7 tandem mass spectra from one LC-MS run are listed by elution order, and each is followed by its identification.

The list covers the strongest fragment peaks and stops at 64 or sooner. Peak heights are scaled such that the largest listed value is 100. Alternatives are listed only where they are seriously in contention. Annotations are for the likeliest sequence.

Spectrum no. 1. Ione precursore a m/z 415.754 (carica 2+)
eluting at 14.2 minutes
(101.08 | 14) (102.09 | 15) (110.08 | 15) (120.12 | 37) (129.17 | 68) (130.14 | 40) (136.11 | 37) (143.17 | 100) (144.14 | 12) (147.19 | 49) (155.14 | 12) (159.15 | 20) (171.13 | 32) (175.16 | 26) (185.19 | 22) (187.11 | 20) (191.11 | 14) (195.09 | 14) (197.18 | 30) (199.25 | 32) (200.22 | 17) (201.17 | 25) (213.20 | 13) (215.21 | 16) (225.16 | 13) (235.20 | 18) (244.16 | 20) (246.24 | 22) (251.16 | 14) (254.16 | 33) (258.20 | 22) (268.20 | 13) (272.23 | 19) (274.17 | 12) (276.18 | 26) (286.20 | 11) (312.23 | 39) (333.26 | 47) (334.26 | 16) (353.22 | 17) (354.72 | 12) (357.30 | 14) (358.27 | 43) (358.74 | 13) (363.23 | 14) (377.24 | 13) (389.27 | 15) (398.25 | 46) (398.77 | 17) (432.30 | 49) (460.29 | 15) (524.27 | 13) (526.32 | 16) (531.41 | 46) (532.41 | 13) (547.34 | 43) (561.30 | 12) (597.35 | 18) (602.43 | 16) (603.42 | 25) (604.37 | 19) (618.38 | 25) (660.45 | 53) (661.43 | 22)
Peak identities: y1 +K 147.19; y2 +V 246.24; y3 +S 333.26; y4 +V 432.30; y5 +V 531.41; b2 +EG 187.11; y1-H2O 129.17; a1 102.09; a2 159.15; a3 272.23; y5 isotope 532.41
Candidates:
#1 EGIVVSVK, 0.95
Mods: none
Intensity explained: 23%
From protein: RNA methyltransferase protein (Nmar_0810, A9A5J5)
Protein positions: 109-116
Organism: Nitrosopumilus maritimus
Precursor neutral mass: 829.493 Da

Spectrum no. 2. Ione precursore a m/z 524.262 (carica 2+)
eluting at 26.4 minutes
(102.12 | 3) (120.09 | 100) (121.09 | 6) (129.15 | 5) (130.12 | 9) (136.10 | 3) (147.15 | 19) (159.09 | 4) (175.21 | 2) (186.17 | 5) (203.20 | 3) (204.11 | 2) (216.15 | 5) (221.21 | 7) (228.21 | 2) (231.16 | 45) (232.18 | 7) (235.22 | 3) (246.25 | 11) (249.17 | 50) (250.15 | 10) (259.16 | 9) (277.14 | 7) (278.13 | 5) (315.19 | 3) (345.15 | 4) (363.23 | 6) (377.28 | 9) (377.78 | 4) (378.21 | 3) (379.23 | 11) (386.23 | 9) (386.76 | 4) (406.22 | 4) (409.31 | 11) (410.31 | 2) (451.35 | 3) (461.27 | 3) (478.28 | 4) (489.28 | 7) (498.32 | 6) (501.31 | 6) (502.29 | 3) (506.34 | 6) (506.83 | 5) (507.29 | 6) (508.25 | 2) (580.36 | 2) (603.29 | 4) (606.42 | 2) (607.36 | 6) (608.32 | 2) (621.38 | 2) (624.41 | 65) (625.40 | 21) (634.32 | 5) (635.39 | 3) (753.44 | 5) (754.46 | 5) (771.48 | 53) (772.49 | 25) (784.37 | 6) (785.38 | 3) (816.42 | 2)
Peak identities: y1 +K 147.15; y2 +V 246.25; y3 +Y 409.31; y5 +TN 624.41; y6 +F 771.48; y6^2 386.23; b2 +EF 277.14; y1-H2O 129.15; y1-NH3 130.12; y2-H2O 228.21; y4-NH3 506.34; y5-H2O 606.42; y5-NH3 607.36; y6-H2O 753.44; y6-H2O^2 377.28; b2-H2O 259.16; b3-H2O 406.22; b5-H2O 621.38; b6-H2O 784.37; a1 102.12; a2 249.17; Imm-F 120.09; Imm-Y 136.10; y3 isotope 410.31; y5-NH3 isotope 608.32; y5 isotope 625.40; y6 isotope 772.49
Candidates:
#1 EFFTNYVK, 0.99
Mods: none
Intensity explained: 68%
From protein: Secreted periplasmic Zn-dependent protease (Nmar_1638, A9A1L9)
Protein positions: 246-253
Organism: Nitrosopumilus maritimus
Precursor neutral mass: 1046.509 Da

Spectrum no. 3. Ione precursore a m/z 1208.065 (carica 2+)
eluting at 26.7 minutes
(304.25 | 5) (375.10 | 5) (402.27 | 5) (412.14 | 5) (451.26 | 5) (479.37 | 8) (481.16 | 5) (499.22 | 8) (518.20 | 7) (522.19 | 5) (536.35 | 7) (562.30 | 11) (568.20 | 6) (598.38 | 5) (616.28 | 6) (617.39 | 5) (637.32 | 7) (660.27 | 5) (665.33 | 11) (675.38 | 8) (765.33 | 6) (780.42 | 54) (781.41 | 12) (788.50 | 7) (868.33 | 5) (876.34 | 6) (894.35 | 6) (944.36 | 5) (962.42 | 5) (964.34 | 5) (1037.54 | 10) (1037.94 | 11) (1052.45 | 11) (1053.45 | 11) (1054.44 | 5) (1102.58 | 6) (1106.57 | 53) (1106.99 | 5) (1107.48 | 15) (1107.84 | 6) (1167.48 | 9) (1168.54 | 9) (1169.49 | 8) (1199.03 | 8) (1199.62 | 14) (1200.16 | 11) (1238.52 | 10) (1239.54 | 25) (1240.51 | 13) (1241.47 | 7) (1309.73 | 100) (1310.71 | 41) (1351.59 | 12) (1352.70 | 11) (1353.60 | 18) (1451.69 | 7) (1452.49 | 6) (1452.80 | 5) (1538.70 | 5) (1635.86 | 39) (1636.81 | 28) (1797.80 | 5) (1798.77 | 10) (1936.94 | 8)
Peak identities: y2 +ER 304.25; y5 +NGS 562.30; y6 +I 675.38; y7 +I 788.50; y12 1309.73; y14 +ND 1538.70; y15 +P 1635.86; y18 +GED 1936.94; y19^2 +H 1037.94; b4 479.37; b5 +G 536.35; b6 +E 665.33; b7 +D 780.42; b10 +PND 1106.57; b5-H2O 518.20; a4 451.26; a6 637.32; precursor-H2O^2 1199.03; b7 isotope 781.41; y12 isotope 1310.71; y15 isotope 1636.81
Candidates:
#1 LVEHGEDPNDPGGYFIINGSER, 0.99
Mods: none
Intensity explained: 56%
From protein: DNA-directed RNA polymerase subunit beta (Nmar_0347, A9A459)
Protein positions: 138-159
Organism: Nitrosopumilus maritimus
Precursor neutral mass: 2414.115 Da

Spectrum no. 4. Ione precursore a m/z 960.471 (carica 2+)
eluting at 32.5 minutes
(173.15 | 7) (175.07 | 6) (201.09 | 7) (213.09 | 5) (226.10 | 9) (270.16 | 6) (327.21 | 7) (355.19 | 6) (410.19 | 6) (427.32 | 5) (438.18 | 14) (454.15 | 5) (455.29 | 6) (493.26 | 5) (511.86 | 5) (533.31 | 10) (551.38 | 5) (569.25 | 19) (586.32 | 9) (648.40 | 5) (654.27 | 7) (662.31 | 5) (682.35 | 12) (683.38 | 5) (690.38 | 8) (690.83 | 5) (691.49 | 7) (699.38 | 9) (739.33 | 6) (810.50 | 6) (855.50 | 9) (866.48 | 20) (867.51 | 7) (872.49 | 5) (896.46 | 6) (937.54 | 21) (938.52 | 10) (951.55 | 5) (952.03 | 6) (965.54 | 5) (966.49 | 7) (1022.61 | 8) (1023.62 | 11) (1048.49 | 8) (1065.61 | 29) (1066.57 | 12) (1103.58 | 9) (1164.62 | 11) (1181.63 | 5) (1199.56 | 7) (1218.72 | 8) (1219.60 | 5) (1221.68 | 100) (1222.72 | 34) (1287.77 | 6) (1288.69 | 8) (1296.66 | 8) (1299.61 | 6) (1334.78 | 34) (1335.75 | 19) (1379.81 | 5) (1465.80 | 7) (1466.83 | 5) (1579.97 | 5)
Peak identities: y1 +R 175.07; y5 533.31; y6 +E 662.31; y8 +GF 866.48; y9 +A 937.54; y10 +Q 1065.61; y11 +V 1164.62; y12 +G 1221.68; y13 +I 1334.78; y14 +M 1465.80; y15 +N 1579.97; y17^2 +PD 896.46; b3 +AGP 226.10; b5 +DN 455.29; b6 +M 586.32; b7 +I 699.38; b9 +GV 855.50; y2-H2O 270.16; y10-NH3 1048.49; b5-NH3 438.18; b6-NH3 569.25; b7-NH3 682.35; b8-NH3 739.33; b10-H2O 965.54; b10-NH3 966.49; a5 427.32; precursor-H2O^2 951.55; b7-NH3 isotope 683.38; y8 isotope 867.51; y9 isotope 938.52; y10 isotope 1066.57; y12 isotope 1222.72; y13 isotope 1335.75; y14 isotope 1466.83
Candidates:
#1 AGPDNMIGVQAGFETGSLR, 0.99
Mods: none
Intensity explained: 71%
From protein: Radical SAM domain protein (Nmar_1388, A9A3M2)
Protein positions: 384-402
Organism: Nitrosopumilus maritimus
Precursor neutral mass: 1918.927 Da

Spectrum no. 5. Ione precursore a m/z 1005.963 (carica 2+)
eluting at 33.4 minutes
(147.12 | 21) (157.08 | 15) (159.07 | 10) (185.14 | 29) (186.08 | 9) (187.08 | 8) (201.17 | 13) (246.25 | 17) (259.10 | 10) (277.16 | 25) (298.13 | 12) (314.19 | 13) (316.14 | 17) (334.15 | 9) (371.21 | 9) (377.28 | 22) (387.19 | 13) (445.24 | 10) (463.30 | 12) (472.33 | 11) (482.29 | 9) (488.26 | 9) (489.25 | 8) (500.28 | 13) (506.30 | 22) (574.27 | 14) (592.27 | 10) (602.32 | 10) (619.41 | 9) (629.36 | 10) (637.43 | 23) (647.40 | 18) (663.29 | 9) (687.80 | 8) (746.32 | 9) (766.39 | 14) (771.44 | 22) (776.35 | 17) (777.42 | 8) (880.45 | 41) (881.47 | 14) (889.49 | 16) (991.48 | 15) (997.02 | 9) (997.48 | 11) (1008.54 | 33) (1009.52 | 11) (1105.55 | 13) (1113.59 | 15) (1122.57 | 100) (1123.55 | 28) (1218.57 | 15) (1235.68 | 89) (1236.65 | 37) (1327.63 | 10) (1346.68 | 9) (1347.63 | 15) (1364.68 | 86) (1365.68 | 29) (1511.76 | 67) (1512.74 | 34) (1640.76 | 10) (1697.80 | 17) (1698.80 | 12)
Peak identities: y1 +K 147.12; y2 +V 246.25; y3 +M 377.28; y4 +E 506.30; y5 +M 637.43; y6 +E 766.39; y7 +N 880.45; y8 +Q 1008.54; y9 +N 1122.57; y10 +L 1235.68; y11 +E 1364.68; y12 +F 1511.76; y13 +E 1640.76; y14 +G 1697.80; b2 +LA 185.14; b3 +E 314.19; b4 +G 371.21; b5 +E 500.28; b6 +F 647.40; b7 +E 776.35; b8 +L 889.49; y4-H2O 488.26; y8-NH3 991.48; y9-NH3 1105.55; y10-NH3 1218.57; y11-NH3 1347.63; b5-H2O 482.29; b6-H2O 629.36; b10-H2O 1113.59; a2 157.08; a5 472.33; a6 619.41; y11-H2O or a12 1346.68; precursor-H2O^2 997.02; b7 isotope 777.42; y7 isotope 881.47; y8 isotope 1009.52; y9 isotope 1123.55; y10 isotope 1236.65; y11 isotope 1365.68; y12 isotope 1512.74; y14 isotope 1698.80
Candidates:
#1 LAEGEFELNQNEMEMVK, 0.99
Mods: none
Intensity explained: 79%
From protein: Endonuclease GajA/Old nuclease/RecF-like AAA domain-containing protein (Nmar_1398, A9A3N2)
Protein positions: 71-87
Organism: Nitrosopumilus maritimus
Precursor neutral mass: 2009.911 Da

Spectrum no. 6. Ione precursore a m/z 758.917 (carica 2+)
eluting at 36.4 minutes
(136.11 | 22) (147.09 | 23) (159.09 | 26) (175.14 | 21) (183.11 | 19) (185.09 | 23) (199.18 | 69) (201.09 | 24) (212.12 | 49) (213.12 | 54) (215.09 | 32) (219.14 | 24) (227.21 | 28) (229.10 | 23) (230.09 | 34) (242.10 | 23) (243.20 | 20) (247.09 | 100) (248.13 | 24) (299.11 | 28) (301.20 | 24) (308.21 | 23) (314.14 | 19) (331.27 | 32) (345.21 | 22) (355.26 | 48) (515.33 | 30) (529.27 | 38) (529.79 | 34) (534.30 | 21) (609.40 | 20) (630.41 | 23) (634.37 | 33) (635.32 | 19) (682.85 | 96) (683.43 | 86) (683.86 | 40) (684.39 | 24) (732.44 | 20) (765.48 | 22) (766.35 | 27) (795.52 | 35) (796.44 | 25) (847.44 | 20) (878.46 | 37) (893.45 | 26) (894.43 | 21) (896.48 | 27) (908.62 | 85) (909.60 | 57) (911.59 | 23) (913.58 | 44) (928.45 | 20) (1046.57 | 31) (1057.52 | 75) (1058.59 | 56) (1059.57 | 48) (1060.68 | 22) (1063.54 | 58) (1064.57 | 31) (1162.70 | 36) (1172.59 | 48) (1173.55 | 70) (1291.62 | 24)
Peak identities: y1 +K 147.09; y5 634.37; y6 +M 765.48; y7 +I 878.46; y9 +NA 1063.54; y10 +V 1162.70; b2 +II 227.21; b3 +Q 355.26; y2-NH3 229.10; a2 199.18; y9 isotope 1064.57
Candidates:
#1 IIQVNAIMMEQVK, 0.90
Mods: none
Intensity explained: 18%
From protein: Uncharacterized protein (Nmar_0377, A9A574)
Protein positions: 274-286
Organism: Nitrosopumilus maritimus
Precursor neutral mass: 1515.819 Da

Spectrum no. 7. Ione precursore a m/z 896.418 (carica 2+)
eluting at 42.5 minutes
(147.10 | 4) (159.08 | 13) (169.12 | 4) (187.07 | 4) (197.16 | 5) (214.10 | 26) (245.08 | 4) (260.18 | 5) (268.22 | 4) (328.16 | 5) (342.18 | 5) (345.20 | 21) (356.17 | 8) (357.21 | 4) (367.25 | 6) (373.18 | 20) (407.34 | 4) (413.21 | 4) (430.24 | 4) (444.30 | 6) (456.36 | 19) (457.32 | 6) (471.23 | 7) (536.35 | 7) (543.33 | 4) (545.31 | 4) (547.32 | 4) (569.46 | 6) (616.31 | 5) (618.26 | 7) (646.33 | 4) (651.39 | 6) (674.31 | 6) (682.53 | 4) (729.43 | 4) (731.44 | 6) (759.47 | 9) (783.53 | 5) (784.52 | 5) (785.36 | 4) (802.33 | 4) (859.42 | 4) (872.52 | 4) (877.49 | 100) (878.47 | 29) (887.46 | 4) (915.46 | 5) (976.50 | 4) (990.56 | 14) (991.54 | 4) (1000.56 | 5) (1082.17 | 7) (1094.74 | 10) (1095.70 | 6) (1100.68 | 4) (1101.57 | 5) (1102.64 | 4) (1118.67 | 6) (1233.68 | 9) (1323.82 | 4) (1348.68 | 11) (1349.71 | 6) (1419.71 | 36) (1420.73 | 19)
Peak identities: y1 +K 147.10; y2 +L 260.18; y3 +F 407.34; y4 +E 536.35; y5 +D 651.39; y7 +PE 877.49; y8 +I 990.56; y9 +Q 1118.67; y10 +D 1233.68; y11 +D 1348.68; y12 +A 1419.71; b2 +WW 373.18; b3 +A 444.30; b5 +DD 674.31; b6 +Q 802.33; b7 +I 915.46; y7-H2O 859.42; y9-H2O 1100.68; y9-NH3 1101.57; a2 345.20; a5 646.33; y7 isotope 878.47; y8 isotope 991.54; y9-NH3 isotope 1102.64; y11 isotope 1349.71; y12 isotope 1420.73
Candidates:
#1 WWADDQIPEDEFLK, 0.99
Mods: none
Intensity explained: 59%
From protein: Peptidase (Nmar_0333, A9A445)
Protein positions: 1016-1029
Organism: Nitrosopumilus maritimus
Precursor neutral mass: 1790.821 Da

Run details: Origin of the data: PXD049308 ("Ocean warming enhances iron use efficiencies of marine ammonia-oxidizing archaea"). In terms of species, the sample is from Nitrosopumilus maritimus SCM1. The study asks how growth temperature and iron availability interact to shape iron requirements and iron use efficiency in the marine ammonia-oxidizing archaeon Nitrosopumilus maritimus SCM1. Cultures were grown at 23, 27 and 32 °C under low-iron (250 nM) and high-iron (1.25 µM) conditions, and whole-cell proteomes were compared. Conditions of this sample: strain: SCM1; material: whole cells; medium: trace metal clean medium with 1 mM ammonia. For digestion, trypsin was used. Analysis was carried out on Orbitrap Fusion. Fragments were measured at unit resolution, so match them within 0.5 m/z.